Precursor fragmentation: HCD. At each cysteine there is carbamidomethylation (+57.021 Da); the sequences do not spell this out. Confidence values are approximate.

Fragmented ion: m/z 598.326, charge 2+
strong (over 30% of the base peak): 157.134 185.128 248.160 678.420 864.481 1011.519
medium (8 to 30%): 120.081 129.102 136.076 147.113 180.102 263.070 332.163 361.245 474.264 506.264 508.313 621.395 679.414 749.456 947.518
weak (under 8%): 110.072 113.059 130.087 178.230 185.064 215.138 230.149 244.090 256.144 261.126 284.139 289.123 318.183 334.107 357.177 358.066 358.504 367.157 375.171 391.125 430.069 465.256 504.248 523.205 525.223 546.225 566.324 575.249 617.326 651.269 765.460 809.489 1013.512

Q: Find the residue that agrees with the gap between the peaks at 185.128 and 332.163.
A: With a residue mass of 147.035, methionine (M) with oxidation matches the gap of 147.035.

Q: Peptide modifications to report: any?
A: Yes. Modification(s): oxidation on M3.

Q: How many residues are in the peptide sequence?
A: 11 residues long.

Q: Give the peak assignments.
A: {"y1": 147.113, "y2": 248.160, "y3": 361.245, "y4": 508.313, "y5": 621.395, "y6": 678.420, "y7": 749.456, "y8": 864.481, "y9": 1011.519, "y9^2": 506.264, "b2": 185.128, "b3": 332.163, "b6": 575.249, "y1-18": 129.102, "y1-17": 130.087, "y2-18": 230.149, "y9-64": 947.518, "y9-64^2": 474.264, "a2": 157.134, "p-64^2": 566.324, "internal IT": 215.138, "internal IM(+15.99)": 261.126, "internal M(+15.99)D": 263.070, "internal GIF": 318.183, "internal M(+15.99)DA": 334.107, "internal DAGI": 357.177, "internal M(+15.99)DAG": 391.125, "imm F": 120.081}

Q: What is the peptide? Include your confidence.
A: AIM(+15.99)DAGIFITK
Certainty: 99%